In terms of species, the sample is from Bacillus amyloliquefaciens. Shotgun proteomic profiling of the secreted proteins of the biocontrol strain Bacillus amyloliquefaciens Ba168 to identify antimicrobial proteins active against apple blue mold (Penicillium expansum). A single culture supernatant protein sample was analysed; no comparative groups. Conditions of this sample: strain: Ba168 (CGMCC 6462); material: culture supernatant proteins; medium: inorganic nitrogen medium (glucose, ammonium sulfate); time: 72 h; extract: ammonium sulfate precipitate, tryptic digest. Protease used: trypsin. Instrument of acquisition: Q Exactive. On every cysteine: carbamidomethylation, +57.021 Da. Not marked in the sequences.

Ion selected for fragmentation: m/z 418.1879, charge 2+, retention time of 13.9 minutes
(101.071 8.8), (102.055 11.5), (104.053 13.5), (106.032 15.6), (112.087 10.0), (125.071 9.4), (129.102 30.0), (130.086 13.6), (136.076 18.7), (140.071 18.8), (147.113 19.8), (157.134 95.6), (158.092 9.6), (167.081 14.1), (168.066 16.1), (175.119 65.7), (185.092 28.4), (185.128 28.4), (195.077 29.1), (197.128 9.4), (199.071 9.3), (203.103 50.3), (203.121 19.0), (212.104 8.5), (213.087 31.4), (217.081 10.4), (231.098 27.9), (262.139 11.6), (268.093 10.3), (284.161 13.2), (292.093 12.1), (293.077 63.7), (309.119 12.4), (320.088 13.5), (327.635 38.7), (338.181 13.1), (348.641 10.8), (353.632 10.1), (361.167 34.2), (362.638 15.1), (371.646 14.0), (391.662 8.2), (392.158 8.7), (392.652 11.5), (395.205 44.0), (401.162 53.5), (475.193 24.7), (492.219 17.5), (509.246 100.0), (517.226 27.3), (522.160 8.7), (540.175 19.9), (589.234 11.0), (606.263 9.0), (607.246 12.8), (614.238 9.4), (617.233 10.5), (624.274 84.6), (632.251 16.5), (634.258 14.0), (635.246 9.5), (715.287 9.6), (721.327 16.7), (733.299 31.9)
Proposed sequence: NPDNGYR [confident, 99%]
Precursor mass error: -0.9 ppm
Neutral mass: 834.361 Da
Residues whose order the peaks leave open: none
Annotated peaks: 112.087 is R-NH3 immonium, 136.076 is Y immonium, 158.092 is y1-NH3, 175.119 is y1, 195.077 is b2-NH3, 212.104 is b2, 309.119 is b3-H2O, 338.181 is y2, 361.167 is y6++, 395.205 is y3, 492.219 is y4-NH3, 509.246 is y4, 606.263 is y5-H2O, 607.246 is y5-NH3, 624.274 is y5, 721.327 is y6